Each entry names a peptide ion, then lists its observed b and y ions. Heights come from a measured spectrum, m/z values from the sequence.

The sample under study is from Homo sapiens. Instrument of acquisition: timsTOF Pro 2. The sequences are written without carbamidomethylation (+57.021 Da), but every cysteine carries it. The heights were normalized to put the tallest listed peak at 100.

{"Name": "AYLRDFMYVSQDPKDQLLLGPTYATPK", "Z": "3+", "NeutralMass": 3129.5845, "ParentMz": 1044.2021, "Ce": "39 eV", "peaks": [[345.213, 78, "y(3)"], [416.250, 52, "y(4)"], [504.293, 40, "b(4)"], [821.464, 86, "y(15)++"], [834.436, 36, "y(8)"], [979.459, 84, "b(16)++"], [1149.085, 100, "b(19)++"], [1444.220, 87, "b(25)++"], [1489.678, 17, "b(12)"]]}

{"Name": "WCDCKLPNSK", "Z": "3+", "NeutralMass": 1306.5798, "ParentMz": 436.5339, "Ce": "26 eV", "peaks": [[347.117, 20, "b(2)"], [348.188, 46, "y(3)"], [445.241, 89, "y(4)"], [462.144, 36, "b(3)"], [558.325, 100, "y(5)"], [561.258, 10, "y(9)++"], [686.420, 33, "y(6)"], [750.270, 20, "b(5)"], [846.450, 19, "y(7)"]]}

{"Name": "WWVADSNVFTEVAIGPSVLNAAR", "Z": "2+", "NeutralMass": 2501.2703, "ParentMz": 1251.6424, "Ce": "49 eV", "peaks": [[373.166, 76, "b(2)"], [472.234, 14, "b(3)"], [543.271, 14, "b(4)"], [544.320, 53, "y(5)"], [730.421, 14, "y(7)"], [827.473, 80, "y(8)"], [859.373, 30, "b(7)"], [884.495, 100, "y(9)"], [958.442, 76, "b(8)"], [997.579, 16, "y(10)"], [1068.616, 34, "y(11)"], [1105.510, 56, "b(9)"], [1167.684, 73, "y(12)"], [1335.600, 37, "b(11)"], [1397.775, 63, "y(14)"], [1505.706, 14, "b(13)"], [1544.843, 17, "y(15)"], [1618.790, 19, "b(14)"]]}

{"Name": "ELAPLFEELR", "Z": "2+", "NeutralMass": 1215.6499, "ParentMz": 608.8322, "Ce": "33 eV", "peaks": [[243.134, 96, "b(2)"], [288.203, 62, "y(2)"], [417.246, 35, "y(3)"], [546.288, 74, "y(4)"], [693.357, 93, "y(5)"], [806.441, 37, "y(6)"], [903.493, 100, "y(7)"], [974.531, 44, "y(8)"]]}

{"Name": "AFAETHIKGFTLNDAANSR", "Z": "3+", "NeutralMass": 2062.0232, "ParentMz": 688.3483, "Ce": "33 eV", "peaks": [[430.715, 90, "y(8)++"], [447.231, 41, "y(4)"], [518.268, 54, "y(5)"], [633.295, 33, "y(6)"], [703.873, 100, "y(13)++"], [747.338, 75, "y(7)"], [770.383, 59, "b(7)"], [773.388, 38, "b(14)++"], [822.926, 92, "y(15)++"], [922.966, 40, "y(17)++"], [961.470, 33, "y(9)"], [996.500, 16, "y(18)++"]]}

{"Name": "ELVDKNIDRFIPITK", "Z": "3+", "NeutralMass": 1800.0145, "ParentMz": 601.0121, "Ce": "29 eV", "peaks": [[248.160, 63, "y(2)"], [437.779, 41, "y(7)++"], [458.297, 100, "y(4)"], [464.243, 57, "b(8)++"], [551.835, 65, "y(9)++"], [608.856, 78, "y(10)++"], [672.370, 55, "b(11)++"], [672.904, 51, "y(11)++"], [720.896, 53, "b(12)++"], [730.417, 86, "y(12)++"], [779.951, 88, "y(13)++"], [927.478, 49, "b(8)"], [1102.662, 92, "y(9)"], [1216.705, 73, "y(10)"]]}

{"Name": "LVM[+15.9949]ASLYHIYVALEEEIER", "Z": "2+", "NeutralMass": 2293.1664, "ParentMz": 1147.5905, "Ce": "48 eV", "peaks": [[431.232, 83, "b(4)"], [518.264, 100, "b(5)"], [631.348, 60, "b(6)"], [675.331, 30, "y(5)"], [931.471, 45, "b(8)"], [1087.563, 53, "y(9)"], [1250.626, 64, "y(10)"], [1363.710, 79, "y(11)"], [1500.769, 85, "y(12)"]]}

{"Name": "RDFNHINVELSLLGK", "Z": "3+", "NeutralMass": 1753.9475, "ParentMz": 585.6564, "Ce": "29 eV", "peaks": [[317.218, 58, "y(3)"], [335.656, 23, "b(5)++"], [392.198, 31, "b(6)++"], [419.204, 66, "b(3)"], [430.302, 24, "y(4)"], [449.220, 80, "b(7)++"], [498.754, 100, "b(8)++"], [517.334, 40, "y(5)"], [533.247, 29, "b(4)"], [563.275, 63, "b(9)++"], [619.817, 24, "b(10)++"], [630.419, 28, "y(6)"], [663.333, 24, "b(11)++"], [670.306, 81, "b(5)"], [759.461, 16, "y(7)"], [783.390, 41, "b(6)"], [858.529, 13, "y(8)"], [897.433, 23, "b(7)"], [972.572, 49, "y(9)"], [996.501, 11, "b(8)"], [1085.656, 24, "y(10)"]]}

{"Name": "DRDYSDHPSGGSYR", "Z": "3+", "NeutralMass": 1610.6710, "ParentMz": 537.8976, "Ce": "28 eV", "peaks": [[362.175, 94, "y(7)++"], [387.162, 46, "b(3)"], [425.214, 33, "y(3)"], [445.175, 41, "b(7)++"], [539.257, 89, "y(5)"], [550.226, 29, "b(4)"], [565.729, 38, "b(10)++"], [613.265, 27, "y(11)++"], [626.289, 33, "y(6)"], [637.258, 24, "b(5)"], [723.342, 55, "y(7)"], [752.285, 100, "b(6)"], [889.344, 67, "b(7)"]]}

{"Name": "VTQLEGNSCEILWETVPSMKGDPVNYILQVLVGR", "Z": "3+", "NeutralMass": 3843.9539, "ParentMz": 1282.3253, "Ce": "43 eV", "peaks": [[329.182, 64, "b(3)"], [331.209, 38, "y(3)"], [442.266, 12, "b(4)"], [444.293, 52, "y(4)"], [571.309, 66, "b(5)"], [628.330, 28, "b(6)"], [671.420, 39, "y(6)"], [685.911, 58, "y(12)++"], [897.588, 11, "y(8)"], [993.546, 47, "y(18)++"], [1118.478, 32, "b(10)"], [1158.125, 49, "y(21)++"], [1174.694, 23, "y(10)"], [1231.562, 12, "b(11)"], [1251.165, 43, "y(22)++"], [1307.707, 11, "y(23)++"], [1344.646, 46, "b(12)"], [1508.785, 100, "y(26)++"], [1530.726, 51, "b(13)"], [1531.236, 12, "b(27)++"], [1609.323, 30, "y(28)++"], [1637.834, 23, "y(29)++"]]}

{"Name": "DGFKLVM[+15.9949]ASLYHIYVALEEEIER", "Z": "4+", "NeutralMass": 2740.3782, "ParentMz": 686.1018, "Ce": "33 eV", "peaks": [[304.162, 28, "y(2)"], [417.246, 100, "y(3)"], [459.232, 69, "y(7)++"], [544.285, 48, "y(9)++"], [546.288, 29, "y(4)"], [561.303, 25, "b(5)"], [675.331, 48, "y(5)"], [689.845, 53, "b(12)++"], [746.387, 25, "b(13)++"], [804.373, 13, "y(6)"], [807.407, 29, "b(7)"], [827.919, 13, "b(14)++"], [878.444, 39, "b(8)"], [912.971, 39, "b(16)++"], [917.457, 16, "y(7)"], [932.478, 49, "y(15)++"], [988.495, 12, "y(8)"], [1034.035, 12, "b(18)++"], [1241.623, 59, "b(11)"], [1313.683, 16, "y(22)++"], [1363.710, 12, "y(11)"]]}